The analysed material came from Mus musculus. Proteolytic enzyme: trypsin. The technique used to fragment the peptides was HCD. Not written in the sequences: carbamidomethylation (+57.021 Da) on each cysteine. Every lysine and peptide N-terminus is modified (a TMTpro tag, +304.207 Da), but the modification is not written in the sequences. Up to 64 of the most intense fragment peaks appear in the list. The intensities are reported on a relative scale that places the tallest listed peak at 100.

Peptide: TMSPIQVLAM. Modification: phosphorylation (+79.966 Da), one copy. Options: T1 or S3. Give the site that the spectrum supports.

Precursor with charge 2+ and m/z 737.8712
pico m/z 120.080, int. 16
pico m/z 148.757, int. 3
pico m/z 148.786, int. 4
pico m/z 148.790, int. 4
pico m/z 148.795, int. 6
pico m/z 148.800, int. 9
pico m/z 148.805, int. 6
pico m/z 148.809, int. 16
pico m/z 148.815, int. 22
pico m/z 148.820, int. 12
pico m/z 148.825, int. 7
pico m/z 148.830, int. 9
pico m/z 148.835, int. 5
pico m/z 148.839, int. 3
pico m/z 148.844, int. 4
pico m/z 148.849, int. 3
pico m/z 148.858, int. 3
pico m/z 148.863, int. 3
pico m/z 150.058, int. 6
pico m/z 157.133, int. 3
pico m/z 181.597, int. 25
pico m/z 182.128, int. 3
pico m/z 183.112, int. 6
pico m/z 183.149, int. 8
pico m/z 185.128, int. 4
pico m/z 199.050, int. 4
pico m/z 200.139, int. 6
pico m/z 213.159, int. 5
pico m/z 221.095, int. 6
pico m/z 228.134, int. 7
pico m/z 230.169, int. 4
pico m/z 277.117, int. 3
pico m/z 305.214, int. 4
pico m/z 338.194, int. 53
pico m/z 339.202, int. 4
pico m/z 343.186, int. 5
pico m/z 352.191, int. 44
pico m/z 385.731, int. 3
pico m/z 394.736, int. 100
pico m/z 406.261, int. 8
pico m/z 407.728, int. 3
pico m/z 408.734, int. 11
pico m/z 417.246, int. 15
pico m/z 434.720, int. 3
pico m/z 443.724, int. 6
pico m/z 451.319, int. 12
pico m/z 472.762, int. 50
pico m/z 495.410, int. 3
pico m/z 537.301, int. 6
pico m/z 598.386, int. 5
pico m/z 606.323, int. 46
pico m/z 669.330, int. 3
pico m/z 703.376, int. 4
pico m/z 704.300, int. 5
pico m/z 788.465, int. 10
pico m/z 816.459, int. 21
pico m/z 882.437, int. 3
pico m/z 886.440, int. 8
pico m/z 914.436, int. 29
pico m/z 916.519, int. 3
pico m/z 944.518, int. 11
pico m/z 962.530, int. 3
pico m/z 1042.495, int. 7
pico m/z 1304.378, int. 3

Agreement with b1 at 406.261 and b2 at 537.301 is found for S3 but not for T1. Site assignment: S3 (TMS[Phospho]PIQVLAM).

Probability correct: 99%
What each peak is: 150.058 = y1 | 221.095 = y2 | 305.214 = tag ion | 339.202 = internal PIQ | 406.261 = b1 | 537.301 = b2 | 606.323 = b3-H3PO4 | 703.376 = b4-H3PO4 | 704.300 = b3 | 816.459 = b5-H3PO4 | 886.440 = a5 | 914.436 = b5 | 944.518 = b6-H3PO4 | 1042.495 = b6